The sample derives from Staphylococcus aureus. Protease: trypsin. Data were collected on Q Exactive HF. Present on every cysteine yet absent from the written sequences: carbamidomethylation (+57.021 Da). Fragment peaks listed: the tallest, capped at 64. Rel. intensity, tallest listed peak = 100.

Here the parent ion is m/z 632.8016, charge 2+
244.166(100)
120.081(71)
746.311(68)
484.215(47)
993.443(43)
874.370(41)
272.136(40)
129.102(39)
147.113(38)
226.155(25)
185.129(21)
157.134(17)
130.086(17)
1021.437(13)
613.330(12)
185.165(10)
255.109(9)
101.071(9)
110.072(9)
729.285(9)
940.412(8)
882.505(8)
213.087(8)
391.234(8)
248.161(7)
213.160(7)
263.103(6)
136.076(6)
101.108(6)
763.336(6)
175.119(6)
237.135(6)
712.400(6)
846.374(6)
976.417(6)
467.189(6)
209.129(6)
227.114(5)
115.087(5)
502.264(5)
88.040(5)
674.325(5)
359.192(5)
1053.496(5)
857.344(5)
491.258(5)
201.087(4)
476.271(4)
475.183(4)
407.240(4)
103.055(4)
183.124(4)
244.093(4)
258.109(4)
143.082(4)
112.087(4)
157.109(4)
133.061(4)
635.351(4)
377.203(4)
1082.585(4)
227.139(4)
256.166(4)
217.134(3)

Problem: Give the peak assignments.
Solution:
- y1 +K, 147.113
- y2 +P, 244.166
- y3 +F, 391.234
- b2 +RD, 272.136
- b4 +PD, 484.215
- b6 +FD, 746.311
- b7 +Q, 874.370
- b8 +F, 1021.437
- y1-H2O, 129.102
- y1-NH3, 130.086
- y2-H2O, 226.155
- y2-NH3, 227.139
- y4-NH3, 502.264
- b2-NH3, 255.109
- b4-NH3, 467.189
- b6-NH3, 729.285
- b7-NH3, 857.344
- a7, 846.374
- a8, 993.443
- internal DP, 213.087
- internal DQ, 244.093
- internal DF, 263.103
- internal DPDF, 475.183
- imm. D, 88.040
- imm. Q, 101.071
- imm. K, 101.108
- imm. R-NH3, 112.087
- imm. F, 120.081

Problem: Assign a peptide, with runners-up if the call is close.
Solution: RDPDFDQFPK (firm)

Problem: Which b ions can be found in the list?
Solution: b2, b4, b6, b7 and b8.

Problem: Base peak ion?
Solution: The annotation at m/z 244.166 is y2, which stands for the last 2 residues (PK), charge 1+.

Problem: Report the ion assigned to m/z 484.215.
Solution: The peak at m/z 484.215 is b4: the first 4 residues (RDPD), charge 1+.

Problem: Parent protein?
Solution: 1,4-dihydroxy-2-naphthoyl-CoA synthase (menB, Q99V48), residues 262 to 271.